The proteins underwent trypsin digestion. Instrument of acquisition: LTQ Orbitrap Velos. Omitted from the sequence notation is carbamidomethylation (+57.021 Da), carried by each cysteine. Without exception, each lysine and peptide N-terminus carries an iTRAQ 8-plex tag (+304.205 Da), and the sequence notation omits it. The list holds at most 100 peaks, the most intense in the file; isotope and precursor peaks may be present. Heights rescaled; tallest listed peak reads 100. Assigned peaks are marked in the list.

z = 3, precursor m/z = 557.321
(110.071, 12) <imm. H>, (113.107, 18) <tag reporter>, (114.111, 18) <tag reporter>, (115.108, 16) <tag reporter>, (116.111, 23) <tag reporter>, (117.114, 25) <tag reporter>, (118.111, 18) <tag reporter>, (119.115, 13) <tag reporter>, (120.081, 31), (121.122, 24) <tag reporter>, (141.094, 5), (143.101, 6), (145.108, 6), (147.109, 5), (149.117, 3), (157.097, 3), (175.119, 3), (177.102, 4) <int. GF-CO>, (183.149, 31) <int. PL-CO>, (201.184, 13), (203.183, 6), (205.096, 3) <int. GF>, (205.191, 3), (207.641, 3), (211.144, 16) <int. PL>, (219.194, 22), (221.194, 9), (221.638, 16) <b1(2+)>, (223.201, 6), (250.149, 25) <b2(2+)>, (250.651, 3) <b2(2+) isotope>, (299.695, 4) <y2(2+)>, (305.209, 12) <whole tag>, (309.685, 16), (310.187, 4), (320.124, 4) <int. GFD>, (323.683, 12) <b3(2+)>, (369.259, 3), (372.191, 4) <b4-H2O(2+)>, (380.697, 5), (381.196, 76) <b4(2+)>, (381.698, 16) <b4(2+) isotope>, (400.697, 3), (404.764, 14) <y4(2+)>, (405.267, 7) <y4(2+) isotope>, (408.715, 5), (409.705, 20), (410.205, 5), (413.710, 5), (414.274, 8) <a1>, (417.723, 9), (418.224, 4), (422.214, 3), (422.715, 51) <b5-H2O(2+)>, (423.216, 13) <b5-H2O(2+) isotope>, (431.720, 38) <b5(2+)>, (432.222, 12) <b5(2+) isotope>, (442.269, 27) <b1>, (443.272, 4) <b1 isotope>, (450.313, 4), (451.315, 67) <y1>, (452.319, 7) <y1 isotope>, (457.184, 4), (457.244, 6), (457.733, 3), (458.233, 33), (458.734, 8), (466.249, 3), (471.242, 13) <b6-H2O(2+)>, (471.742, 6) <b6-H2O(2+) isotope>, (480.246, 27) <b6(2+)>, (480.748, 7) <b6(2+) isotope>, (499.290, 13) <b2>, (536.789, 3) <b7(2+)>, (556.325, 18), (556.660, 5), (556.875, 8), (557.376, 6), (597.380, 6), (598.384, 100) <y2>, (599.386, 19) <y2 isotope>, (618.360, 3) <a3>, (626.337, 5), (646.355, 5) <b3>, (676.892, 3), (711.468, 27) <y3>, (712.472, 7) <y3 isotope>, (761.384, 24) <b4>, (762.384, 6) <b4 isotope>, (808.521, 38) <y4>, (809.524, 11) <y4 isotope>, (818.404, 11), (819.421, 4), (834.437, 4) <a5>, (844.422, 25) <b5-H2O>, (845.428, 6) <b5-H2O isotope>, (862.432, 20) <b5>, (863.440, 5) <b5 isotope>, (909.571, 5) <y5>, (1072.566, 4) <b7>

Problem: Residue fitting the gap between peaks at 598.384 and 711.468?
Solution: Gap of 113.084 observed, consistent with residue mass 113.084 for leucine or isoleucine (L/I).

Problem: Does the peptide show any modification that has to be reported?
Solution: Negative.

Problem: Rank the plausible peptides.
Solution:
1) HGFDTPLFK, probability 99%

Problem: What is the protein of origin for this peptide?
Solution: Long-chain acyl-CoA synthetase 1 (U5TUL9), residues 408 to 416.

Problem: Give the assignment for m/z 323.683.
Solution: m/z 323.683 = b3(2+); the first 3 residues (HGF), charge 2+.

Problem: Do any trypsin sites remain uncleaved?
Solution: No missed sites.

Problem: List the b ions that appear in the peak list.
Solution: b1, b2, b3, b4, b5, b6 and b7.